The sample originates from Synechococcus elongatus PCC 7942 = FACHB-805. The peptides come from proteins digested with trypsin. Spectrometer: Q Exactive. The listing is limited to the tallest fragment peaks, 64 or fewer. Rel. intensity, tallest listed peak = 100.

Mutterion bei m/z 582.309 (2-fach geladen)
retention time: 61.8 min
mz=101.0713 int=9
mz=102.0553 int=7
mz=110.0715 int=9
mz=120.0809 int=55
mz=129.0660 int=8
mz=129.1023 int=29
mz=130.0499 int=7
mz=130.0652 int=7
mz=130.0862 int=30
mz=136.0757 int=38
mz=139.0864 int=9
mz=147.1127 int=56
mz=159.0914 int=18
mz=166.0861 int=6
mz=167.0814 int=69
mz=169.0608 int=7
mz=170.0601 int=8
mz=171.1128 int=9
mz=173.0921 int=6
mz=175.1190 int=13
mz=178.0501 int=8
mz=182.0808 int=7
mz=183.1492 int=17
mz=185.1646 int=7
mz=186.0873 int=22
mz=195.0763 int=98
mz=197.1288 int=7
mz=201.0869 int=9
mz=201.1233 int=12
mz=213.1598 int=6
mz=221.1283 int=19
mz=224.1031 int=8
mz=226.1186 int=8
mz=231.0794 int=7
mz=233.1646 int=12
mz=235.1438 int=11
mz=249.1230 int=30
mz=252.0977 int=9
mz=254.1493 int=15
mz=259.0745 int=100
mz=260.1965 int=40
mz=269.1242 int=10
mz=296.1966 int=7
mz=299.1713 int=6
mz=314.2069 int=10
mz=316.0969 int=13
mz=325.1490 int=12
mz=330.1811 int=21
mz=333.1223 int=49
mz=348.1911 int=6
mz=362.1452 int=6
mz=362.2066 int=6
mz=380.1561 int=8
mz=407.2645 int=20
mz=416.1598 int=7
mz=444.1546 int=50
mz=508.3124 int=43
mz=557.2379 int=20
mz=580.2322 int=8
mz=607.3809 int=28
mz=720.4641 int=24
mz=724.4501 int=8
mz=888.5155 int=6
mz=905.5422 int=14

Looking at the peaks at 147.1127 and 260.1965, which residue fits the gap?
Gap of 113.0838 observed, consistent with residue mass 113.0841 for leucine or isoleucine (L/I).

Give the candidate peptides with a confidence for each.
(-17.03)-QM(+15.99)GQLVTFIK
Certainty: 99%
Close rivals: none

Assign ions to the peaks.
101.0713 imm Q, 120.0809 imm F, 129.1023 y1-H2O, 130.0862 y1-NH3, 147.1127 y1, 185.1646 int LV-CO, 186.0873 int GQ, 195.0763 b2-CH4SO, 201.1233 int VT, 213.1598 int LV, 221.1283 int TF-CO, 231.0794 a2, 249.1230 int TF, 252.0977 b3-CH4SO, 259.0745 b2, 260.1965 y2, 296.1966 int LVT-H2O, 299.1713 int GQL, 314.2069 int LVT, 316.0969 b3, 330.1811 int VTF-H2O, 333.1223 int M(+15.99)GQ, 348.1911 int VTF, 362.2066 int TFI, 380.1561 b4-CH4SO, 407.2645 y3, 416.1598 a4, 444.1546 b4, 508.3124 y4, 557.2379 b5, 607.3809 y5, 720.4641 y6, 888.5155 y8-NH3, 905.5422 y8

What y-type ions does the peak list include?
y1, y2, y3, y4, y5, y6 and y8.

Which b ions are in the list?
b2, b3, b4 and b5.

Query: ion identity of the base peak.
The ion b2 gives the peak at m/z 259.0745; it corresponds to the first 2 residues (QM), charge 1+.

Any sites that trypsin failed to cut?
No.